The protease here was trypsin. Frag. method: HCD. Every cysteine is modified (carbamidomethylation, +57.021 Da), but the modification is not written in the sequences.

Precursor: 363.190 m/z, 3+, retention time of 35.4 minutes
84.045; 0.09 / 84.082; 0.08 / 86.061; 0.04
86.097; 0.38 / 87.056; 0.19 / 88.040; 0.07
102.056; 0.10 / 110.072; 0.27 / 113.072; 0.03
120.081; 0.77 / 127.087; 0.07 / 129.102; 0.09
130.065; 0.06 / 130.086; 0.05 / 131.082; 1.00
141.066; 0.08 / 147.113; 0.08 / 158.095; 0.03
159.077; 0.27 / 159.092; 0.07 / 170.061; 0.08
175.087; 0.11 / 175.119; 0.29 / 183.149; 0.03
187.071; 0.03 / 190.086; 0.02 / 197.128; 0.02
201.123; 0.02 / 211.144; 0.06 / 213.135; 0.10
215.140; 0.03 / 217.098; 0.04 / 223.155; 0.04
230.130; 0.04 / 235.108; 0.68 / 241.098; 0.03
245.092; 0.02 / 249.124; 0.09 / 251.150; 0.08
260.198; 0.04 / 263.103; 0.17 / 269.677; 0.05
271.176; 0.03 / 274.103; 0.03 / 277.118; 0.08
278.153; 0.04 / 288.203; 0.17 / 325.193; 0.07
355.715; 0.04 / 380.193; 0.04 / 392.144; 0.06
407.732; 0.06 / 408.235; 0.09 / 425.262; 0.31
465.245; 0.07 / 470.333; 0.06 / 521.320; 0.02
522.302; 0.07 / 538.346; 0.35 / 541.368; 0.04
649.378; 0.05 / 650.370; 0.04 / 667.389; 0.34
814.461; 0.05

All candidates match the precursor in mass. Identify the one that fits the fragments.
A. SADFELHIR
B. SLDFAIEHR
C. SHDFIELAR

A, that is, SADFELHIR. b and y ions matched: 12 for A, 2 for B and 1 for C.

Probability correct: 0.99
Peaks accounted for: 131.082 = a2; 120.081 = immonium F; 235.108 = DF-CO internal; 86.097 = immonium L/I; 538.346 = y4; 667.389 = y5; 425.262 = y3; 175.119 = y1; 159.077 = b2; 110.072 = immonium H; 263.103 = DF internal; 288.203 = y2; 213.135 = y3^2; 102.056 = immonium E; 84.045 = immonium E-H2O; 408.235 = y3-NH3; 249.124 = FE-CO internal; 251.150 = LH internal; 141.066 = b2-H2O; 277.118 = FE internal; 88.040 = immonium D; 325.193 = y5-H2O^2; 465.245 = y7^2; 392.144 = DFE internal; 407.732 = y6^2; 269.677 = y4^2; 814.461 = y6; 649.378 = y5-H2O; 380.193 = ELH internal; 223.155 = LH-CO internal; 158.095 = y1-NH3; 271.176 = y2-NH3; 274.103 = b3; 187.071 = AD internal; 521.320 = y4-NH3